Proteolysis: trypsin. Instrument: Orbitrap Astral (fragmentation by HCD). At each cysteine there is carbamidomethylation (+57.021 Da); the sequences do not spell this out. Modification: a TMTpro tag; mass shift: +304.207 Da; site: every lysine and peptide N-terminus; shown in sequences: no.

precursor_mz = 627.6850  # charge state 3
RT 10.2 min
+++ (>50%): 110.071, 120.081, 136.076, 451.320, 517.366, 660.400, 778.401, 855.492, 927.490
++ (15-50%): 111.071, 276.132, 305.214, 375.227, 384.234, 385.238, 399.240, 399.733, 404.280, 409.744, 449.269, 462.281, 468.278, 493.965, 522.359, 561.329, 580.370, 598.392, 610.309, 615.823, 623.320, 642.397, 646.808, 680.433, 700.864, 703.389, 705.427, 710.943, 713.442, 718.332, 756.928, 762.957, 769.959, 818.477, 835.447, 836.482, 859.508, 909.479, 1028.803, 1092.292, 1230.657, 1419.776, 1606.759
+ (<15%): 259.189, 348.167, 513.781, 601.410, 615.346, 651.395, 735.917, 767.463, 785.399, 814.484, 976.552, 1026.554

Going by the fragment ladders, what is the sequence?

Precursor at m/z 627.6850 and 3+, hence neutral mass 1880.033 Da.

We read the y series from the C-terminus, starting from water plus a proton (19.018):
y1 451.320: +432.302 = K(+304.21)
y2 580.370: +129.050 = E
y3 651.395: +71.025 = A
y5 855.492: +204.097 = possibly F + G
Subtracting the last y ion from MH+: 1025.55 = unidentified residues

b ions, from the N-terminus, starting at a proton (1.007):
b1 404.280: +403.273 = V with the terminal +304.21
b2 517.366: +113.086 = L/I
b3 680.433: +163.067 = Y
b4 767.463: +87.030 = S
b5 927.490: +160.027 = C(+57.02)
b6 1026.554: +99.064 = V
b8 1230.657: +204.103 = possibly F + G
MH+ minus water minus the last b ion: 632.37 = unidentified residues

Together the steps give VLYSCV<gap 204.103>AEK, with each open stretch written as its mass. Any L could be I.

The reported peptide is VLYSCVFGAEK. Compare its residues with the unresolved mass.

The gap of 204.103 is FG, calculated 204.090.
The whole peptide comes to 1880.036 Da, against 1880.033 measured.

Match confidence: confident
Peak annotations:
120.081 imm. F
136.076 imm. Y
276.132 internal-FGA
305.214 intact tag
404.280 b1
451.320 y1
517.366 b2
580.370 y2
651.395 y3
680.433 b3
767.463 b4
855.492 y5
909.479 b5-18
927.490 b5
1026.554 b6
1230.657 b8